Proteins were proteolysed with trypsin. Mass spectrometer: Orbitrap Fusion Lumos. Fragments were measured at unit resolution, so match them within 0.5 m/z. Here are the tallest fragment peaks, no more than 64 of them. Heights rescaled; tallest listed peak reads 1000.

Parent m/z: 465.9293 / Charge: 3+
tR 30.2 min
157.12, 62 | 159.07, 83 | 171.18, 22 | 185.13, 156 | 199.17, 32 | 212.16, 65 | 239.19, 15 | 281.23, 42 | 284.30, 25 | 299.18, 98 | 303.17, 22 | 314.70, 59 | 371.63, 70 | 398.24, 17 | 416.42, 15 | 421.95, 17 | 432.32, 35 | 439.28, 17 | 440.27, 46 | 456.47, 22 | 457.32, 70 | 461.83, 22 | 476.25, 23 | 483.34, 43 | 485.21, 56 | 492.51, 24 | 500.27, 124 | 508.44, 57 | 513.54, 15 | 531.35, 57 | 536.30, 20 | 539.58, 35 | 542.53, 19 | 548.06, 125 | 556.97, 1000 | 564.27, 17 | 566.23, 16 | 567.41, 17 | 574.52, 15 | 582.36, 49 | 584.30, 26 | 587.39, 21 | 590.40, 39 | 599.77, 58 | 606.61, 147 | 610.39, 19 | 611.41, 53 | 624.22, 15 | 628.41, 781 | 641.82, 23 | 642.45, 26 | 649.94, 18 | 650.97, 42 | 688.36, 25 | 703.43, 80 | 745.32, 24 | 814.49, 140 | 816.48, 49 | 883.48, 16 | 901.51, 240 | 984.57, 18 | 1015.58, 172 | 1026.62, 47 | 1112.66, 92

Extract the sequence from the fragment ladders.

The precursor at m/z 465.9293, charge 3+, has a neutral mass of 1394.766 Da.

Reading the y ions from the C-terminus, with water plus a proton (19.018) as the start:
y2 303.17: +284.15 = a gap that fits F + H, or H + M(+15.99), or K/Q + R (order open)
y3 432.32: +129.15 = E
y4 531.35: +99.03 = V
y5 628.41: +97.06 = P
y6 814.49: +186.08 = W
y7 901.51: +87.02 = S
y8 1015.58: +114.07 = N
y9 1112.66: +97.08 = P
Beyond the last y ion, up to the whole peptide (MH+): 283.11 = a gap that fits P + W (order open)

b series, read from the N-terminus, starting from a proton (1.007):
b2 185.13: +184.12 = a gap that fits A + L/I, or P + S (order open)
b3 284.30: +99.17 = V
b ion 582.36: +298.06 = a gap of unknown composition

Combined: {184.12}VPNSWPVE{284.15}. These steps give only the mass of each gap.

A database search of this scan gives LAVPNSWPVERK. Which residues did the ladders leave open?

184.12 = LA (calculated 184.121)
284.15 = RK (calculated 284.196)
Its calculated mass is 1394.767 Da, and the precursor gives 1394.766.

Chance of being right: 99%
Peak assignments: 157.12 is a2, 159.07 is imm W, 185.13 is b2, 284.30 is b3, 303.17 is y2, 314.70 is y5^2, 432.32 is y3, 508.44 is y8^2, 531.35 is y4, 556.97 is y9^2, 582.36 is b6, 606.61 is y10^2, 611.41 is y5-NH3, 628.41 is y5, 641.82 is y11^2, 814.49 is y6, 901.51 is y7, 1015.58 is y8, 1112.66 is y9